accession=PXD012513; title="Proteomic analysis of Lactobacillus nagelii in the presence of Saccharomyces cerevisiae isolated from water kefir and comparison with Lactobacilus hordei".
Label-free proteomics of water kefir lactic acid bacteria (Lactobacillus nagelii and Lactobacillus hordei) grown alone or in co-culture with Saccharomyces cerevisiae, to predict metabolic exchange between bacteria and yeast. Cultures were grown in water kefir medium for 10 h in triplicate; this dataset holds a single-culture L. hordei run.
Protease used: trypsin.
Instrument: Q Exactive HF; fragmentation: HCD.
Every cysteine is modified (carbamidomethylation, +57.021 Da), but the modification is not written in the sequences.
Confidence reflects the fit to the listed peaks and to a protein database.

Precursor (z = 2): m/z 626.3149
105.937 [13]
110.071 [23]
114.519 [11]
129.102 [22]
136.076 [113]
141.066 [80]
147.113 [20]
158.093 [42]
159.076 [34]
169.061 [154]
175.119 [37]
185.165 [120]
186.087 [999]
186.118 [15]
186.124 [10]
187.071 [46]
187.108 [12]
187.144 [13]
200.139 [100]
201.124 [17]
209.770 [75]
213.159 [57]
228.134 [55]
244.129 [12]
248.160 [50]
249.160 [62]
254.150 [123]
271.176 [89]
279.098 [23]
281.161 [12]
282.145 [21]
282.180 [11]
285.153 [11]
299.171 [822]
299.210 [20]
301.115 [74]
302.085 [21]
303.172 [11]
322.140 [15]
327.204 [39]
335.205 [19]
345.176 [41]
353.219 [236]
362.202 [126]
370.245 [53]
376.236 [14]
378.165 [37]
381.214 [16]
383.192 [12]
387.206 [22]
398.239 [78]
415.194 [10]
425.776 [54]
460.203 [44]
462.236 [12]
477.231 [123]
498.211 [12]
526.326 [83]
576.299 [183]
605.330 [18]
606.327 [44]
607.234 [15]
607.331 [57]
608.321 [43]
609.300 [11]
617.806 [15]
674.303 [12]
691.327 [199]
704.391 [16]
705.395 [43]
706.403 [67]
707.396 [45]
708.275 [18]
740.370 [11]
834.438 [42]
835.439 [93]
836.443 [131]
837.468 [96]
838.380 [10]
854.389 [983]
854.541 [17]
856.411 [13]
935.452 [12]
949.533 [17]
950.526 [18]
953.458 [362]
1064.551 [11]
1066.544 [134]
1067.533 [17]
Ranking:
  ANLVYDVDNTK	0.99
Modifications: none | Chemical formula: C54H86N14O20 | Theoretical neutral mass: 1250.6143 Da | Intensity explained: 71% | Backbone bonds with an ion: 9 of 10 | Neutral mass: 1250.615 Da
Explained peaks: 129.102 [y(1)-18], 136.076 [Y immonium], 147.113 [y(1)], 158.093 [a(2)], 169.061 [b(2)-17], 185.165 [internal LV-28], 186.087 [b(2)], 200.139 [internal NL-28], 213.159 [internal LV], 228.134 [internal NL], 248.160 [y(2)], 271.176 [a(3)], 279.098 [internal YD], 281.161 [b(3)-18], 282.145 [b(3)-17], 299.171 [b(3)], 327.204 [internal NLV], 345.176 [y(3)-17], 362.202 [y(3)], 370.245 [a(4)], 378.165 [internal VYD], 381.214 [b(4)-17], 398.239 [b(4)], 460.203 [y(4)-17], 477.231 [y(4)], 576.299 [y(5)], 617.806 [precursor-17^2+], 674.303 [y(6)-17], 691.327 [y(6)], 854.389 [y(7)], 935.452 [y(8)-18], 953.458 [y(8)], 1066.544 [y(9)]